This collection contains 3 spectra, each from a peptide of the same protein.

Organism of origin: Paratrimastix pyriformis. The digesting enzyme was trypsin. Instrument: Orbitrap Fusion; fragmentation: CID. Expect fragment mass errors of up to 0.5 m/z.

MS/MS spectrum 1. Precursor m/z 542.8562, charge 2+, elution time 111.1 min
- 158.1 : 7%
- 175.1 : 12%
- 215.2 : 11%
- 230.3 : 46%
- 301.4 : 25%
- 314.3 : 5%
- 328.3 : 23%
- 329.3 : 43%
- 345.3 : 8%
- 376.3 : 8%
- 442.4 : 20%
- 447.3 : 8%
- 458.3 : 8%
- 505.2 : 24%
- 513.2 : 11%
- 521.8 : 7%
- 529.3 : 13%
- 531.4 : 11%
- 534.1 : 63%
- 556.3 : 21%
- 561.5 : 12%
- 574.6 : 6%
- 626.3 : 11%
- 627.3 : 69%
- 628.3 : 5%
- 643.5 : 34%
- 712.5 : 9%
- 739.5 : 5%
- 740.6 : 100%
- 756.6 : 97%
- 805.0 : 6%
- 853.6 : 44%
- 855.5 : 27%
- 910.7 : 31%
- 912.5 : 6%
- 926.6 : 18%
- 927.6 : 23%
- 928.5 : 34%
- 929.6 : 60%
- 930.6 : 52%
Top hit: [TMT6plex]-VLNAILGR (prob. 99%)
Fragment annotation: 740.6 (b5); 756.6 (y7); 627.3 (b4); 534.1 (prec-H2O++); 853.6 (b6); 329.3 (b1); 643.5 (y6); 910.7 (b7); 301.4 (a1); 328.3 (y3-NH3); 556.3 (b3); 442.4 (b2); 529.3 (y5); 175.1 (y1); 215.2 (y2-NH3); 712.5 (a5); 458.3 (y4); 345.3 (y3); 158.1 (y1-NH3); 628.3 (b4 isotope); 739.5 (y7-NH3)

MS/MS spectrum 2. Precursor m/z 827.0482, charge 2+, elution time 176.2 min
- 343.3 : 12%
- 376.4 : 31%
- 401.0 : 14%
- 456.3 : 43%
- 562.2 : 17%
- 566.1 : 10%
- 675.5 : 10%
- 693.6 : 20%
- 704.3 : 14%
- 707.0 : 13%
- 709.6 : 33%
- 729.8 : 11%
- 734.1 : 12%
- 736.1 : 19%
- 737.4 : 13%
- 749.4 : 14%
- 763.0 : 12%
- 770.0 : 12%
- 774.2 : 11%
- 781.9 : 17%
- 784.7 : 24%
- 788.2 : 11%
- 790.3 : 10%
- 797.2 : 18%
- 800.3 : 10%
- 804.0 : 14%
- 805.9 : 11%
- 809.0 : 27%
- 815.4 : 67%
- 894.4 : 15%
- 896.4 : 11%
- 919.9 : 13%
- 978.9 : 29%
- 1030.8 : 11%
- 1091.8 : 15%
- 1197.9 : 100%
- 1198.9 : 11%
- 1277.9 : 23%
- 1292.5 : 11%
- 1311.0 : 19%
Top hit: [TMT6plex]-LLPALLQLWK[TMT6plex] (prob. 99%)
Fragment annotation: 1197.9 (y8); 456.3 (b2); 709.6 (a5); 376.4 (y1); 978.9 (b7); 1277.9 (b9); 1311.0 (y9); 1091.8 (b8); 737.4 (b5); 343.3 (b1); 1198.9 (y8 isotope); 675.5 (y3)

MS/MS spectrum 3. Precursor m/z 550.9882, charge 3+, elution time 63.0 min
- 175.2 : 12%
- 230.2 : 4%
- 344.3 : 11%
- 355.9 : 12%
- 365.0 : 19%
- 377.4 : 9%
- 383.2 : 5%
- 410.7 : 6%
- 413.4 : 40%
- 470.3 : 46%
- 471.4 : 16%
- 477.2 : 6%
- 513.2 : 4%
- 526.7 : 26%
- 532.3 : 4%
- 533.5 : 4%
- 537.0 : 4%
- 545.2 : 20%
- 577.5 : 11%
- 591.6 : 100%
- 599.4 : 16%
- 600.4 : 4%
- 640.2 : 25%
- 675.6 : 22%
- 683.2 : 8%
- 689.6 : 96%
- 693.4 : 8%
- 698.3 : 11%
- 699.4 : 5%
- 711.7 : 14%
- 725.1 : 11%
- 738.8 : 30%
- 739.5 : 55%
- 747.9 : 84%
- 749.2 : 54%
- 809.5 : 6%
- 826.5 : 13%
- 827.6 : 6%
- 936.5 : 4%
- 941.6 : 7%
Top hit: [TMT6plex]-GGPIRDQVEPVVR (prob. 99%)
Fragment annotation: 591.6 (b9++); 689.6 (b11++); 470.3 (y4); 413.4 (b6++ or a3); 738.8 (b12++); 526.7 (b8++); 640.2 (b10++); 545.2 (prec-H2O+++); 599.4 (y5); 826.5 (y7); 355.9 (b5++); 175.2 (y1); 698.3 (y6); 344.3 (b2); 683.2 (y12++); 693.4 (b5-NH3); 941.6 (y8); 827.6 (y7 isotope); 477.2 (b7++); 809.5 (y7-NH3); 699.4 (y6 isotope); 936.5 (b7-NH3); 600.4 (y5 isotope)

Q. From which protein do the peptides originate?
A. Uncharacterized protein (PAPYR_7483, A0ABQ8UD57).